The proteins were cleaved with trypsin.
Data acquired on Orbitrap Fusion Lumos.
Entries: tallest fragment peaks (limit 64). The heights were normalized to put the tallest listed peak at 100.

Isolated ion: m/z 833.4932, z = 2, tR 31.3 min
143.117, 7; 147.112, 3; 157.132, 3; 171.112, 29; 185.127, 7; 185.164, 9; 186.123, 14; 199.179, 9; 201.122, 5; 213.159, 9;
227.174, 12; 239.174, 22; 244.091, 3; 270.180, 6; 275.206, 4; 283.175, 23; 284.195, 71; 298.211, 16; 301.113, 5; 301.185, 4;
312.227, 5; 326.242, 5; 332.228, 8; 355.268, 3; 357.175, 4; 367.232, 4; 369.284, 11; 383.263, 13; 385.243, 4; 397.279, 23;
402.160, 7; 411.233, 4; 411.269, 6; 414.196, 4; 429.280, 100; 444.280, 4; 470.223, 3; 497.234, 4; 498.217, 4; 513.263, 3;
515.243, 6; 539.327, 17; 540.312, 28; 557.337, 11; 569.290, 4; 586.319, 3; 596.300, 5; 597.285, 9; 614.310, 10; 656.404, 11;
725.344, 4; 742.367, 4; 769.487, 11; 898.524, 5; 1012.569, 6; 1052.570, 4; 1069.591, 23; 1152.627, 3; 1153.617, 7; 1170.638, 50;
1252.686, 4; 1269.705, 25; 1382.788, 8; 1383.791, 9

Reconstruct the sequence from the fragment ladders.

The precursor sits at m/z 833.4932 with charge 2+, so the neutral mass is 1664.972 Da.

Reading the y ions from the C-terminus, with water plus a proton (19.018) as the start:
y1 147.112: +128.094 = K
y2 275.206: +128.094 = K
y3 332.228: +57.022 = G
y4 429.280: +97.052 = P
y5 557.337: +128.057 = Q
y6 656.404: +99.067 = V
y7 769.487: +113.083 = L/I
y8 898.524: +129.037 = E
y9 1012.569: +114.045 = N
y10 1069.591: +57.022 = G
y11 1170.638: +101.047 = T
y12 1269.705: +99.067 = V
y13 1382.788: +113.083 = L/I
From the last y ion to the intact peptide (MH+): 283.19 = a gap, left open

b-ion series, N-terminus onward, starting at 1.007 (a proton):
b2 171.112: +170.105 = a gap that could be A + V, or G + L/I
b3 284.195: +113.083 = L/I
b4 397.279: +113.084 = L/I

Sequence with mass gaps: <170.105>LLVTGNELVQPGKK. Each L may be isoleucine.

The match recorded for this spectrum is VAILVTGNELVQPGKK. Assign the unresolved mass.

170.105 = VA (calculated 170.106)
Its calculated mass is 1664.983 Da, and the precursor gives 1664.972.

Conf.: 99%
Ions assigned:
- a2, 143.117
- y1, 147.112
- int AI-CO, 157.132
- b2, 171.112
- int AI, 185.127
- int LV-CO, 185.164
- int GK, 186.123
- int IL-CO, 199.179
- int VT, 201.122
- int LV, 213.159
- int IL, 227.174
- int NE, 244.091
- y2, 275.206
- int PGK, 283.175
- b3, 284.195
- int AIL, 298.211
- int GNE, 301.113
- int ILV, 326.242
- y3, 332.228
- int NEL, 357.175
- a4, 369.284
- b4, 397.279
- int TGNE, 402.160
- int QPGK, 411.233
- y4-H2O, 411.269
- int GNEL, 414.196
- y4, 429.280
- y5-NH3, 540.312
- y5, 557.337
- y6, 656.404
- y7, 769.487
- y8, 898.524
- y9, 1012.569
- y10-NH3, 1052.570
- y10, 1069.591
- y11-H2O, 1152.627
- y11-NH3, 1153.617
- y11, 1170.638
- y12-NH3, 1252.686
- y12, 1269.705
- y13, 1382.788
- y13 isotope, 1383.791